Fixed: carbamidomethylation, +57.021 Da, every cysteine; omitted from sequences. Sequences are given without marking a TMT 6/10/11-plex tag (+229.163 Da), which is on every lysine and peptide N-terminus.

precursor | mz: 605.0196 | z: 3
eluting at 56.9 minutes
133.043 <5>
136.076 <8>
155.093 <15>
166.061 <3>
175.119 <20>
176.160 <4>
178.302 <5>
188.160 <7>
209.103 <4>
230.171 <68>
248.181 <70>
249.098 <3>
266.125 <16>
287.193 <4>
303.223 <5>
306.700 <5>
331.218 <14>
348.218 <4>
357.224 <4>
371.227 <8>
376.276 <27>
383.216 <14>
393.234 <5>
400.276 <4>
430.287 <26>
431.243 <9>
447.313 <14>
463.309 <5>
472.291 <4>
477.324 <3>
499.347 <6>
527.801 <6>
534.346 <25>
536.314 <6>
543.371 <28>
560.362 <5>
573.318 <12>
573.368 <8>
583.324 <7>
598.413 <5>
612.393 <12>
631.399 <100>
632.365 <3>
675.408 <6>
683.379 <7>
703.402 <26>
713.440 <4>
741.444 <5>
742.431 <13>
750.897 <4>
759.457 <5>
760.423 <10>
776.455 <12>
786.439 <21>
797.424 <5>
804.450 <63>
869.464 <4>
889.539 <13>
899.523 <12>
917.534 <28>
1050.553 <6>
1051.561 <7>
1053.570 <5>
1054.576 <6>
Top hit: TVICTIHQPSAK, probability 99%
Chemical formula: C74[13C]8H139N19[15N]2O22S
Monoisotopic mass: 1812.0333 Da
Mass error: +2.0 ppm
Explained intensity: 64%
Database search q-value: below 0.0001
Observed mass: 1812.037 Da
Fragment annotation: y4 631.40; tag ion 230.17; b5 804.45; b3 543.37; b6 917.53; y1 376.28; b4 703.40; b2 430.29; y3 534.35; b5-H2O 786.44; int(HQ) 266.13; b1 331.22; y2 447.31; a6 889.54; y5-NH3 742.43; b6-H2O 899.52; a5 776.46; y5-H2O++ 371.23; y10-H2O++ 683.38; b7++ 527.80; a4 675.41; y5-H2O 741.44; y5 759.46; a1 303.22; imm C(cam) 133.04

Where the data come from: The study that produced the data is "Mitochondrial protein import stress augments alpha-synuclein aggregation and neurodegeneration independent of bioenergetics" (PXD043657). Source species: Mus musculus. Sample details: material: spinal cord, Triton X-100 insoluble fraction; extract: 0.5% Triton X-100 insoluble fraction. Peptides were generated by digestion with trypsin. The mass spectrometer used for acquisition was Orbitrap Fusion Lumos.